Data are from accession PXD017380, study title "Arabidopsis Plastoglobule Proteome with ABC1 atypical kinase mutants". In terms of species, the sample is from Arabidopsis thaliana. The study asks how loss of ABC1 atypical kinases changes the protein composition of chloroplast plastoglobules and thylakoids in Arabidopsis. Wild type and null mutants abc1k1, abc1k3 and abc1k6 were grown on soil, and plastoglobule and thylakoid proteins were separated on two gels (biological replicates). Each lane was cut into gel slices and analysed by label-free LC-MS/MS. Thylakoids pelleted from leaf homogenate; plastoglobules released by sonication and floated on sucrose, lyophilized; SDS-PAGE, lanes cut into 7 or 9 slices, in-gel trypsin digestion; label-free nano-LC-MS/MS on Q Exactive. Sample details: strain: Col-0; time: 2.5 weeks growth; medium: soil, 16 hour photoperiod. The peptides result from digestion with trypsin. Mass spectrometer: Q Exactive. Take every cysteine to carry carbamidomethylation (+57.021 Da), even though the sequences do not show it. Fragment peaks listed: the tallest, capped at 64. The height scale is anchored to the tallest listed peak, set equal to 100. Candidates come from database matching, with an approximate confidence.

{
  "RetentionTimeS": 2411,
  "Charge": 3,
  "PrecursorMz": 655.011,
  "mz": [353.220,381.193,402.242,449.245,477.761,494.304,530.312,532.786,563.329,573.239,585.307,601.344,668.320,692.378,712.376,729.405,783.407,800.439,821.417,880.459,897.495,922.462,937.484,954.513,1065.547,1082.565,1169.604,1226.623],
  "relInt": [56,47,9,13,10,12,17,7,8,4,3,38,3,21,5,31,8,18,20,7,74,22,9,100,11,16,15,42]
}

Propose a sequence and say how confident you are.
  (pyro)-QIGVIGWGSQGPAQAQNLR | firm

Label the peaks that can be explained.
y3 402.24 | y4 530.31 | y5 601.34 | y6 729.41 | y7 800.44 | y8 897.50 | y8++ 449.25 | y9 954.51 | y9++ 477.76 | y10 1082.57 | y11 1169.60 | y11++ 585.31 | y12 1226.62 | b5 494.30 | y6-NH3 712.38 | y7-NH3 783.41 | y8-NH3 880.46 | y9-NH3 937.48 | y10-NH3 1065.55

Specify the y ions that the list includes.
y3, y4, y5, y6, y7, y8, y9, y10, y11 and y12.

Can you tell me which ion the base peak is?
m/z 954.513 is assigned as y9, that is, the last 9 residues (GPAQAQNLR), charge 1+.

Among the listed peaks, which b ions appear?
b5.

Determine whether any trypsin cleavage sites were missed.
No missed cleavages.